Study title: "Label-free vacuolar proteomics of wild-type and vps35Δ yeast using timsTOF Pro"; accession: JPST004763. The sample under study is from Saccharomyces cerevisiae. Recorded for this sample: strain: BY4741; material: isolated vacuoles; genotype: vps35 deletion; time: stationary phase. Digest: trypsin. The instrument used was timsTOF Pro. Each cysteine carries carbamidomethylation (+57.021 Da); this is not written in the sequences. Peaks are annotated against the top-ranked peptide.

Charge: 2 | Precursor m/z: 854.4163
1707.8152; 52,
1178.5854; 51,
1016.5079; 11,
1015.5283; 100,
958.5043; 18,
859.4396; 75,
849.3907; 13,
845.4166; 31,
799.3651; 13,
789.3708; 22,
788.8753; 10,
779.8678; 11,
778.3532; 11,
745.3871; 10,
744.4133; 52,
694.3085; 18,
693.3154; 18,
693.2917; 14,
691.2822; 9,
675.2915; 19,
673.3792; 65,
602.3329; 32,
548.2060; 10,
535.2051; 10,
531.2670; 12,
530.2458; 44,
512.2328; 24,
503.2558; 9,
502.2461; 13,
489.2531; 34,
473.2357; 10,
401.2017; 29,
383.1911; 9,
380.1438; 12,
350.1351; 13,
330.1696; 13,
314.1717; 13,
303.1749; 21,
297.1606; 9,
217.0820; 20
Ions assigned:
303.1749 → y2
489.2531 → y3
602.3329 → y4
673.3792 → y5
744.4133 → y6
859.4396 → y7
958.5043 → y8
1015.5283 → y9
1178.5854 → y10
314.1717 → b3
401.2017 → b4
530.2458 → b5
693.3154 → b6
849.3907 → b8
788.8753 → y14-H2O²⁺
789.3708 → y14-NH3²⁺
383.1911 → b4-H2O
512.2328 → b5-H2O
675.2915 → b6-H2O
502.2461 → a5
845.4166 → precursor-H2O²⁺
217.0820 → internal ES
350.1351 → internal EYG
380.1438 → internal SEY
Call: LAESEYGVDAALWQR
Match probability: 99%
Elemental formula: C76H114N20O25
Share of listed intensity explained: 77%
Cleavages seen: 11 of 14
Protein match: Cell morphogenesis protein PAG1 (TAO3, P40468)
Location: 1039-1053
Protein's organism: Saccharomyces cerevisiae
Observed mass: 1706.818 Da
Stretches of unproven order: L1-E3, Q14-R15